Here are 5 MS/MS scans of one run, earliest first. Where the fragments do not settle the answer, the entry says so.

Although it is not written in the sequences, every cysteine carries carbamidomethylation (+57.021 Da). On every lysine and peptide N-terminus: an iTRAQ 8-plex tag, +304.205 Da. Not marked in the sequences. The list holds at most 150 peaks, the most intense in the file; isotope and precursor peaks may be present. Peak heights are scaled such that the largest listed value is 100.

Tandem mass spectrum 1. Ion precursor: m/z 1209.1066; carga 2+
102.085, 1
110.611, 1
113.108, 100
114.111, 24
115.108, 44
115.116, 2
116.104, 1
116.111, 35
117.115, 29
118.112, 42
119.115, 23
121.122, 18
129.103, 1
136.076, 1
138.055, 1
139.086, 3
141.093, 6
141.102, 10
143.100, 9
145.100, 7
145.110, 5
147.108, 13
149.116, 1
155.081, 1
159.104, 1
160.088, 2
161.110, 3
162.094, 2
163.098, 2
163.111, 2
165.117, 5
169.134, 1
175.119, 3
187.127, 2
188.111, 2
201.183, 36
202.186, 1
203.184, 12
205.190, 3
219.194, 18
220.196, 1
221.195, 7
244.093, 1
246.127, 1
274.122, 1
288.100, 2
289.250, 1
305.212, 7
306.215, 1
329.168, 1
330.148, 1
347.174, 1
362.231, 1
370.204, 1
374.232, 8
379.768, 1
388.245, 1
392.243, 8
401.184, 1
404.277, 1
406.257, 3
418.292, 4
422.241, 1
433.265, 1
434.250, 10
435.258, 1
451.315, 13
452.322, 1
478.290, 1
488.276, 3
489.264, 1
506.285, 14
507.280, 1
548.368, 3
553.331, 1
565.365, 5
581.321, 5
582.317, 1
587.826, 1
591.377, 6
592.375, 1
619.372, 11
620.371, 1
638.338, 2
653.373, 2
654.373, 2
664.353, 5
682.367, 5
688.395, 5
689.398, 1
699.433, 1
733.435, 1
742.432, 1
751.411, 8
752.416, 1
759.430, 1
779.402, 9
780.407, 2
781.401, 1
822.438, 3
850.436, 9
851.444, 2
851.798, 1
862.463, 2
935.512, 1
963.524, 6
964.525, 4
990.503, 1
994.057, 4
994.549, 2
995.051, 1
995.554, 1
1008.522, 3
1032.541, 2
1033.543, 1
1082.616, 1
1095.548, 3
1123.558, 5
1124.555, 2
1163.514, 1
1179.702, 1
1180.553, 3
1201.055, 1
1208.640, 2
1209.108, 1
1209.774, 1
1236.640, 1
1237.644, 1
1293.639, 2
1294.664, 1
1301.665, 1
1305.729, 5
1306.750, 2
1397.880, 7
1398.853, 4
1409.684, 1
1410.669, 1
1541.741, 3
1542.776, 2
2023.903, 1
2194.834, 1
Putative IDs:
1. SNLCALCIGDEQGENK with an M+1 precursor	0.99
Modified residues: only the fixed ones
Intensity explained: 61%
Order taken from the database: E11-Q12, G13-E14
Peak assignments:
- 113.11: tag reporter
- 115.11: tag reporter
- 118.11: tag reporter
- 116.11: tag reporter
- 117.12: tag reporter
- 114.11: tag reporter
- 119.12: tag reporter
- 121.12: tag reporter
- 506.29: b2
- 451.32: y1
- 619.37: b3
- 779.40: b4
- 850.44: b5
- 392.24: b1
- 751.41: y4
- 305.21: cleaved tag
- 591.38: a3
- 963.52: b6
- 1123.56: b7
- 565.37: y2
- 964.53: b6 isotope
- 488.28: b2-H2O
- 1008.52: y6
- 822.44: a5
- 1095.55: a7
- 1180.55: y8
- 1208.64: a8
- 780.41: b4 isotope
- 115.12: tag reporter
- 851.44: b5 isotope
- 1124.56: b7 isotope
- 862.46: y5-NH3
- 638.34: y9-H2O++
- 1293.64: b9
- 620.37: b3 isotope
- 116.10: tag reporter
- 752.42: y4 isotope
- 1237.64: b8 isotope
- 452.32: y1 isotope
- 1236.64: b8
- 478.29: a2
- 990.50: y6-H2O
- 489.26: b2-NH3
- 306.22: cleaved tag isotope

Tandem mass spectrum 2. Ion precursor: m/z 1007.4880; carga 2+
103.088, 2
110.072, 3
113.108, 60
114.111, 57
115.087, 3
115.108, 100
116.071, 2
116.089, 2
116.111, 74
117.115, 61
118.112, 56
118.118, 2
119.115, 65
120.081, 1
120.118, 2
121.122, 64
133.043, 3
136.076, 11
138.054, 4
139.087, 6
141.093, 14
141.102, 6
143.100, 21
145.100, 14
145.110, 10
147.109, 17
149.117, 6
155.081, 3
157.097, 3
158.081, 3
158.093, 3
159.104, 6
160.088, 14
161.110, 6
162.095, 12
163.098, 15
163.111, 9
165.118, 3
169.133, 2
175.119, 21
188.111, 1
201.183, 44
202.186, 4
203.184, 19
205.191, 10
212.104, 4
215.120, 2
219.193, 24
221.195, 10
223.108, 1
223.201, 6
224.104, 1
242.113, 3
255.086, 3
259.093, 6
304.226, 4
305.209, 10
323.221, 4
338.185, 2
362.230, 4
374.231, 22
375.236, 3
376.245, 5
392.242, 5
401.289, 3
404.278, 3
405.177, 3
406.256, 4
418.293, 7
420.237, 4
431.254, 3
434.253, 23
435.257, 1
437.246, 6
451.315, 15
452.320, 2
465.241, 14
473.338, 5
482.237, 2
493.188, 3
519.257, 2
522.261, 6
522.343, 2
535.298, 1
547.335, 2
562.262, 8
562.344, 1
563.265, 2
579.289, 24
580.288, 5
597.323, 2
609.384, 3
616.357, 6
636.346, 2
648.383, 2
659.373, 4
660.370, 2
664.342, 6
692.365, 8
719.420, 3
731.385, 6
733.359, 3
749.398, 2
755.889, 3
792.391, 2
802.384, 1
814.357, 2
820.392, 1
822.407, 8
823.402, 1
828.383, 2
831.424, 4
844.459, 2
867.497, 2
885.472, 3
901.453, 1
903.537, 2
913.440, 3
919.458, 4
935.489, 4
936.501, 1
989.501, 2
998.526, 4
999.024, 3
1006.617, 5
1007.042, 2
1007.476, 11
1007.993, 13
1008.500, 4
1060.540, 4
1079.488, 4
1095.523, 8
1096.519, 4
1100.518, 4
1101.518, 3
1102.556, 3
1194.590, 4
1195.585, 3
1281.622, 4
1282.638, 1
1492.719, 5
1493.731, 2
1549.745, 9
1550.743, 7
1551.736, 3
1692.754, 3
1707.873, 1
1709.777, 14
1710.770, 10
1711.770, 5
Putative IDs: no confident match

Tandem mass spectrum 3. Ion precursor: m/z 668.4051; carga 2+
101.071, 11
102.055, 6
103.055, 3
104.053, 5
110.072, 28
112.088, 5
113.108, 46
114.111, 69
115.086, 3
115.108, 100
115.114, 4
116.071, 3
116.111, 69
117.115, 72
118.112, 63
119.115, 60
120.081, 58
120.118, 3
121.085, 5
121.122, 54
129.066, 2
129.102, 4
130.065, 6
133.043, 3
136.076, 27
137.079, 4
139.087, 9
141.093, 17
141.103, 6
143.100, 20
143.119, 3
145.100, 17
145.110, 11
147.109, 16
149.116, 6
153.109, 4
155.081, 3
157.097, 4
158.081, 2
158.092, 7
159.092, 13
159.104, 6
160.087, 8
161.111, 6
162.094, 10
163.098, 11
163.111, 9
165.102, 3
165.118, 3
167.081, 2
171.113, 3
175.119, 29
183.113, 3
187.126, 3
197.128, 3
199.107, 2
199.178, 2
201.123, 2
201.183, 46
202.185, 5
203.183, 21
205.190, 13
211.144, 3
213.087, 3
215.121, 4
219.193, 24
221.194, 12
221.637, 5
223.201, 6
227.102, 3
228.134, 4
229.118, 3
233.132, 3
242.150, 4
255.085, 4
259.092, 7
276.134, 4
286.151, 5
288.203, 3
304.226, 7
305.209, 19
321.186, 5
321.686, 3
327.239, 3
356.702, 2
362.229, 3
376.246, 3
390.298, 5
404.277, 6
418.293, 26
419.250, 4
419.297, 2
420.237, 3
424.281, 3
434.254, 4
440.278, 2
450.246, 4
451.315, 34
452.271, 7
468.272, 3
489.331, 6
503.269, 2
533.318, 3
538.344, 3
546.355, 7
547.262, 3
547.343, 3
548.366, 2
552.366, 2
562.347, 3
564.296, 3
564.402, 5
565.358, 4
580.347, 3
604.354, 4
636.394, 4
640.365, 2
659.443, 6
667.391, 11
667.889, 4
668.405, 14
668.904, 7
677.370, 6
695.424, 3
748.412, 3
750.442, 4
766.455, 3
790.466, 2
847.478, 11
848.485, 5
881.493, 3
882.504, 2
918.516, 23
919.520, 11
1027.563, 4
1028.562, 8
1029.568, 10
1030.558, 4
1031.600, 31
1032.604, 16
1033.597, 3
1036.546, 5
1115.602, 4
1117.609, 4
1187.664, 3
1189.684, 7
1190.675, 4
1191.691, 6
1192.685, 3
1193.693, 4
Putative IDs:
1. LAGIINFQR	0.99
Modified residues: only the fixed ones
Intensity explained: 47%
Order taken from the database: F7-Q8
Peak assignments:
- 115.11: tag reporter
- 117.12: tag reporter
- 116.11: tag reporter
- 114.11: tag reporter
- 118.11: tag reporter
- 119.12: tag reporter
- 121.12: tag reporter
- 113.11: tag reporter
- 175.12: y1
- 418.29: b1
- 918.52: y8
- 668.41: parent++
- 919.52: y8 isotope
- 101.07: imm. Q
- 847.48: y7
- 546.36: b3
- 668.90: parent++ isotope
- 158.09: y1-NH3
- 659.44: b4
- 489.33: b2
- 677.37: y5
- 286.15: y2-NH3
- 848.49: y7 isotope
- 390.30: a1
- 112.09: imm. R-NH3
- 115.11: tag reporter
- 450.25: y3
- 547.26: y4-NH3
- 564.30: y4
- 120.12: tag reporter
- 419.30: b1 isotope
- 790.47: y6

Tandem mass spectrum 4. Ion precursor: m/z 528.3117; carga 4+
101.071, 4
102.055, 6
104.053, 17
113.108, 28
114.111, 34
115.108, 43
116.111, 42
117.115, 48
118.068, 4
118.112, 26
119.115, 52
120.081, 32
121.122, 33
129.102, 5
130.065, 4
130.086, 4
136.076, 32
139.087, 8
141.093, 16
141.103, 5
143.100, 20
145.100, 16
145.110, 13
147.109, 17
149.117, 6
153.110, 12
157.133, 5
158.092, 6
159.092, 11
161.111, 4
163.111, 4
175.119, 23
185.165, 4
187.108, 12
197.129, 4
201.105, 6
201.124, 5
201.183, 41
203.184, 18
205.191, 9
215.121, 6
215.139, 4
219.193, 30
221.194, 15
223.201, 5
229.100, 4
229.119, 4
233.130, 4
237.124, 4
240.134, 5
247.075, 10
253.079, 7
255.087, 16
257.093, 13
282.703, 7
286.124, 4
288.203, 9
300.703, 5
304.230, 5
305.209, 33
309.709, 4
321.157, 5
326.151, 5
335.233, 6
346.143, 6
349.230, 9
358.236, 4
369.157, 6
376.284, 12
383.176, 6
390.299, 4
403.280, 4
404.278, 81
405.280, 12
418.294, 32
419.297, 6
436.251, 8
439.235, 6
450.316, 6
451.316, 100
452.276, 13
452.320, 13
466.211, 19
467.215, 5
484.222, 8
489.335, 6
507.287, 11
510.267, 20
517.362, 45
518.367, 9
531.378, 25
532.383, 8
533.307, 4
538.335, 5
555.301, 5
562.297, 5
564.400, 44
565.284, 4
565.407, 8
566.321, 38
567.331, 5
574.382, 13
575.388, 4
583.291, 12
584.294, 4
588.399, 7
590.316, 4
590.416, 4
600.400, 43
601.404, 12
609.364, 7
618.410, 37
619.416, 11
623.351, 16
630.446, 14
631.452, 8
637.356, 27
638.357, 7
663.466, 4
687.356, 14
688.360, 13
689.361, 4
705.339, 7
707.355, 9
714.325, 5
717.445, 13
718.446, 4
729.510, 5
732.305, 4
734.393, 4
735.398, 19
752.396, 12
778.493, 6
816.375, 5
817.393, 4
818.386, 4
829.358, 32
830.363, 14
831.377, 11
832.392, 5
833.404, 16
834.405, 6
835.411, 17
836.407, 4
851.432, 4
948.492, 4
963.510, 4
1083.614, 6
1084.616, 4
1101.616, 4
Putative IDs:
1. VLTPPMGTVMDVLK with an M+1 precursor	0.85
2. another sequence or form	0.15
Modified residues: only the fixed ones
Intensity explained: 43%
Order taken from the database: P4-T8, V9-M10
Peak assignments:
- 451.32: y1
- 404.28: b1
- 119.12: tag reporter
- 117.12: tag reporter
- 517.36: b2
- 564.40: y2
- 115.11: tag reporter
- 600.40: b3-H2O
- 116.11: tag reporter
- 618.41: b3
- 114.11: tag reporter
- 305.21: cleaved tag
- 121.12: tag reporter
- 113.11: tag reporter
- 118.11: tag reporter
- 104.05: imm. M
- 452.32: y1 isotope
- 376.28: a1
- 601.40: b3-H2O isotope
- 405.28: b1 isotope
- 583.29: internal PPMGTV
- 619.42: b3 isotope
- 518.37: b2 isotope
- 565.41: y2 isotope
- 484.22: internal PPMGT
- 282.70: y2++
- 346.14: internal VMD
- 1083.61: b8-H2O
- 778.49: y4
- 326.15: internal PPM
- 663.47: y3
- 1084.62: b8-H2O isotope
- 590.42: a3
- 1101.62: b8
- 584.29: internal PPMGTV isotope

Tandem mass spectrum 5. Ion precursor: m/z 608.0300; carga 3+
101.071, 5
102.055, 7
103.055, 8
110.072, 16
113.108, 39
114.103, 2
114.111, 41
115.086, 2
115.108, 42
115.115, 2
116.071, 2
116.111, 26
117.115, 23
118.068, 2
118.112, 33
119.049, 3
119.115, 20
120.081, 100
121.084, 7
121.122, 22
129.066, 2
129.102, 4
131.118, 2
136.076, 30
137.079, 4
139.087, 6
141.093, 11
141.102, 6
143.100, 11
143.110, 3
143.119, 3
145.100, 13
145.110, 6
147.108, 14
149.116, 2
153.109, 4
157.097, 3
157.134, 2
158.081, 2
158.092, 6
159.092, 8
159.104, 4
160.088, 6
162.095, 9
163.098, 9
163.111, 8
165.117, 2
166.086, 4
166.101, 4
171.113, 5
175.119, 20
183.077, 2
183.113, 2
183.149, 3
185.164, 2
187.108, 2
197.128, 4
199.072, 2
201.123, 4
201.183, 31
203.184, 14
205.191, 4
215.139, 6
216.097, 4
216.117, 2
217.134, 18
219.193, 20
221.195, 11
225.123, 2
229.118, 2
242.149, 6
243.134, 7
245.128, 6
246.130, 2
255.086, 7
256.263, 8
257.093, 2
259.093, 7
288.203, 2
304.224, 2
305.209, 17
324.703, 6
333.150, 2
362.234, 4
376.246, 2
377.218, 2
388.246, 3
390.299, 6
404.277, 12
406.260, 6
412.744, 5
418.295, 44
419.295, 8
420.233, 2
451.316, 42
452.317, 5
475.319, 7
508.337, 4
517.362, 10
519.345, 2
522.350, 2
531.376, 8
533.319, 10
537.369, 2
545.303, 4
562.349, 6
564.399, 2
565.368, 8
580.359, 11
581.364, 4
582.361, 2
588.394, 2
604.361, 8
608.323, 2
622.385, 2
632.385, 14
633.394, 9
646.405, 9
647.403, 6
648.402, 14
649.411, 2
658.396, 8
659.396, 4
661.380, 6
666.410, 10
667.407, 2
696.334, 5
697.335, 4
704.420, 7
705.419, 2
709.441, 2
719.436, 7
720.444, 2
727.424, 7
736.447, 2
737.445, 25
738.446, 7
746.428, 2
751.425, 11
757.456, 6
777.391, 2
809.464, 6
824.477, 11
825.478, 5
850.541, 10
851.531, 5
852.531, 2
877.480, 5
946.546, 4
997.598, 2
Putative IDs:
1. LFTALFPFEK with an M+1 precursor	0.99
Modified residues: only the fixed ones
Intensity explained: 40%
Order taken from the database: L5-F6
Peak assignments:
- 418.30: b1
- 451.32: y1
- 115.11: tag reporter
- 114.11: tag reporter
- 113.11: tag reporter
- 118.11: tag reporter
- 116.11: tag reporter
- 737.45: b4
- 117.12: tag reporter
- 121.12: tag reporter
- 119.12: tag reporter
- 305.21: cleaved tag
- 648.40: b3-H2O
- 824.48: y4
- 580.36: y2
- 666.41: b3
- 419.30: b1 isotope
- 565.37: b2
- 727.42: y3
- 102.06: imm. E
- 719.44: b4-H2O
- 738.45: b4 isotope
- 562.35: y2-H2O
- 390.30: a1
- 452.32: y1 isotope
- 412.74: y4++
- 825.48: y4 isotope
- 581.36: y2 isotope
- 997.60: b6
- 537.37: a2
- 114.10: tag reporter
- 115.12: tag reporter
- 720.44: b4-H2O isotope
- 667.41: b3 isotope
- 649.41: b3-H2O isotope

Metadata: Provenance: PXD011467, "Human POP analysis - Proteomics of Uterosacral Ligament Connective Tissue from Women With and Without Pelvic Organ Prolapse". Organism(s): Homo sapiens. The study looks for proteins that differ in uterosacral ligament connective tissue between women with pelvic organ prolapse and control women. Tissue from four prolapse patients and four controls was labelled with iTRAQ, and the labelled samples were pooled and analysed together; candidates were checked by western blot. Sample conditions: material: uterosacral ligament connective tissue. enzyme=trypsin. MS/MS acquired on Q Exactive.